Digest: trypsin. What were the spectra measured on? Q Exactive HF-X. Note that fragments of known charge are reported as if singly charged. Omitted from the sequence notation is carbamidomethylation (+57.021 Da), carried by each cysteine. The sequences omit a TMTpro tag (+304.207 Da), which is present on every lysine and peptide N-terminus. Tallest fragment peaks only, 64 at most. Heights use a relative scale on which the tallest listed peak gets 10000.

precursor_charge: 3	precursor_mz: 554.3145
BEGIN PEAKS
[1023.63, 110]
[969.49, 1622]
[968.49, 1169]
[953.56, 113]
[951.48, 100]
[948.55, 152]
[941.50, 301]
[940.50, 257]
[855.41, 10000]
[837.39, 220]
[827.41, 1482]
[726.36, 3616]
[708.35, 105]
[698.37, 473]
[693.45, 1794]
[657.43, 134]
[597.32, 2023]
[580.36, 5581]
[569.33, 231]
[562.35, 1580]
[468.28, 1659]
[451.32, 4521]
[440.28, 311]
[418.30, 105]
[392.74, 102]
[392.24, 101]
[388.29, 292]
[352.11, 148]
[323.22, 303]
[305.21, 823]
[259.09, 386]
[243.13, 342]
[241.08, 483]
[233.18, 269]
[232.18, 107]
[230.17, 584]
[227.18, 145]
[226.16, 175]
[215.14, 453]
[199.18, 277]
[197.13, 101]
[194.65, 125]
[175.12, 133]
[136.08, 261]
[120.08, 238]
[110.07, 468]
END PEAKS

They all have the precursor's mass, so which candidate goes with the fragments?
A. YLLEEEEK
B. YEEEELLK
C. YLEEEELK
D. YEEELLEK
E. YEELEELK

The answer is D, YEEELLEK.

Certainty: 99%
Peak assignments:
m/z 136.08: Imm-Y
m/z 199.18: int(LL-CO)
m/z 215.14: int(EL-CO)
m/z 226.16: y1 2+
m/z 227.18: int(LL)
m/z 241.08: int(EE-H2O)
m/z 243.13: int(EL)
m/z 259.09: int(EE)
m/z 305.21: whole tag
m/z 440.28: a1
m/z 451.32: y1
m/z 468.28: b1
m/z 562.35: y2-H2O
m/z 569.33: a2
m/z 580.36: y2
m/z 597.32: b2
m/z 693.45: y3
m/z 698.37: a3
m/z 708.35: b3-H2O
m/z 726.36: b3
m/z 827.41: a4
m/z 837.39: b4-H2O
m/z 855.41: b4
m/z 940.50: a5
m/z 941.50: a5 isotope
m/z 968.49: b5